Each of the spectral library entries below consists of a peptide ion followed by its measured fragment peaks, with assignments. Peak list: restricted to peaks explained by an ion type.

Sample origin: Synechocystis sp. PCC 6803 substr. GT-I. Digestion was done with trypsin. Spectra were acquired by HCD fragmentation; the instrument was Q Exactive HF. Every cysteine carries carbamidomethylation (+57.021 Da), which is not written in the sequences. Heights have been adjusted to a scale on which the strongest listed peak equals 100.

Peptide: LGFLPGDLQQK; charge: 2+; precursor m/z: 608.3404
<peaks>
[84.081,9] [imm K-NH3]
[86.097,28] [imm L/I]
[120.081,87] [imm F]
[129.102,12] [y1-H2O]
[130.086,17] [y1-NH3]
[147.113,28] [y1]
[171.113,8] [b2]
[183.149,11] [internal LP-CO]
[211.144,9] [internal LP]
[318.181,58] [b3]
[393.211,22] [y7++]
[511.250,7] [internal PGDLQ]
[516.315,6] [y4]
[639.310,6] [internal PGDLQQ]
[688.361,6] [y6]
[768.391,6] [y7-NH3]
[785.415,100] [y7]
[898.500,7] [y8]
[1102.591,5] [y10]
</peaks>
P(correct): 0.99